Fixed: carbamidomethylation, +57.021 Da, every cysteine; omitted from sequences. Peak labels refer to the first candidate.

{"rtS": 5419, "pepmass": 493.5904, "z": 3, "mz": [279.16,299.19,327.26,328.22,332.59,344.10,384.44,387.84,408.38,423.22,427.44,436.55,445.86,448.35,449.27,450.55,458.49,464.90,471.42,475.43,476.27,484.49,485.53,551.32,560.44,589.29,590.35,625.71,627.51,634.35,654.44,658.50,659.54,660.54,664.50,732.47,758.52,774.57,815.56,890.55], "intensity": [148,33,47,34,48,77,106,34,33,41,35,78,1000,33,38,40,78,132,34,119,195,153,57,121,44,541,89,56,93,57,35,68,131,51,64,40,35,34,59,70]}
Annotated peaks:
m/z 445.86: y7++
m/z 589.29: b5
m/z 476.27: b4
m/z 464.90: b8++
m/z 551.32: y4
m/z 590.35: b5 isotope
m/z 890.55: y7
m/z 664.50: y5
m/z 815.56: b7
m/z 408.38: b7++
Best hit: KDMTIPELFQEK [good, 90%]
PTMs: none; Precursor error: +0.5 ppm; Explained intensity: 55%; Protein match: Surfactin synthase subunit 1 (srfAA, P27206); Neutral mass: 1477.749 Da

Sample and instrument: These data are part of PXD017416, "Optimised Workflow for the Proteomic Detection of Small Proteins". This one is from Bacillus subtilis subsp. subtilis str. 168. Sample conditions: strain: 168 trp+; material: cells; extract: trypsin digest; method: LTQ Orbitrap Elite, CID. The peptides result from digestion with trypsin. Precursor fragmentation: CID. Fragment tolerance: 0.5 m/z.